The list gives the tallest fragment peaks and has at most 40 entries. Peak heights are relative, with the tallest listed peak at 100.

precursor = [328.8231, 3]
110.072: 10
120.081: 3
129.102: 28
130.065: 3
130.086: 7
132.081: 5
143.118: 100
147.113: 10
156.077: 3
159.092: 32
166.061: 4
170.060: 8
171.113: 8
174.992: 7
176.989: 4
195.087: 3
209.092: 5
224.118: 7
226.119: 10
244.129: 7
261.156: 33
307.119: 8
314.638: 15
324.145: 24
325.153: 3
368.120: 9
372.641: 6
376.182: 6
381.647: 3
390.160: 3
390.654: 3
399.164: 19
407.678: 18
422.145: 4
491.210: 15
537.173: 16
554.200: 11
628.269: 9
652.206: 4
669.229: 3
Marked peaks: 147.113 [y1 +K], 261.156 [y2 +N], 376.182 [y3 +D], 491.210 [y4 +N(deam)], 628.269 [y5 +H], 314.638 [y5²⁺], 407.678 [y6²⁺ +W], 171.113 [b2 +GI], 129.102 [y1-H2O], 130.086 [y1-NH3], 244.129 [y2-NH3], 399.164 [y6-NH3²⁺], 143.118 [a2], 324.145 [WH internal], 368.120 [HN(deam)D internal], 554.200 [WHN(deam)D internal], 110.072 [imm(H)], 159.092 [imm(W)]
Possible identities:
1. GIWHN(deam)DNK, 0.99
Theoretical neutral mass: 983.4461 Da
Error: +1.4 ppm
Precursor neutral mass: 983.447 Da
Order not fixed by the main ion series: G1-I2

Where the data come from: Organism(s): Homo sapiens. Sample conditions: material: prostate tissue, FFPE radical prostatectomy; method: Super-SILAC spike-in standard, Q Exactive; extract: whole cell protein extract, FASP digest, SAX fractionation. Proteins were subjected to digestion with trypsin. Dissociation method: HCD.